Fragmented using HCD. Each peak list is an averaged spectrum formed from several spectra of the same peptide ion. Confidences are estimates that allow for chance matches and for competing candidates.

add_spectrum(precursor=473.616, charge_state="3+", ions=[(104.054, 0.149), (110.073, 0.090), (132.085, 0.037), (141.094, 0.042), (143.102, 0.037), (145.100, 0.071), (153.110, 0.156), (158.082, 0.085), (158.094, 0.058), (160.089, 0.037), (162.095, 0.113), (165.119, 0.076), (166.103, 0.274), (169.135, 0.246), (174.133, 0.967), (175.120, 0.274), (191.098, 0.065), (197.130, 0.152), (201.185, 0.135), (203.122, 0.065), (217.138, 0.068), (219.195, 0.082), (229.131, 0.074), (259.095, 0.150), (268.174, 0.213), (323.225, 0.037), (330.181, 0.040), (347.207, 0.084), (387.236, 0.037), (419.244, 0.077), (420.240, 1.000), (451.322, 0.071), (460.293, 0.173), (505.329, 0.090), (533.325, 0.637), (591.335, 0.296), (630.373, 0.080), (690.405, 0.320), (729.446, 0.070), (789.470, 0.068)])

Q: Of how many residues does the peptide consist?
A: 10 residues.

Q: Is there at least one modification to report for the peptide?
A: Yes; an iTRAQ 8-plex tag on the N-terminus.

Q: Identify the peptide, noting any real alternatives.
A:
1. [iTRAQ8plex]-DIPVVMLTAR - 0.99

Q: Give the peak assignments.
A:
ion	m/z
immonium M	104.054
y1-NH3	158.094
PV-CO internal	169.135
y1	175.120
PV internal	197.130
y2-NH3	229.131
y3-NH3	330.181
y3	347.207
b1	420.240
y4	460.293
a2	505.329
b2	533.325
y5	591.335
b3	630.373
y6	690.405
b4	729.446
y7	789.470

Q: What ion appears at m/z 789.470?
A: At m/z 789.470: y7, corresponding to the last 7 residues (VVMLTAR), charge 1+.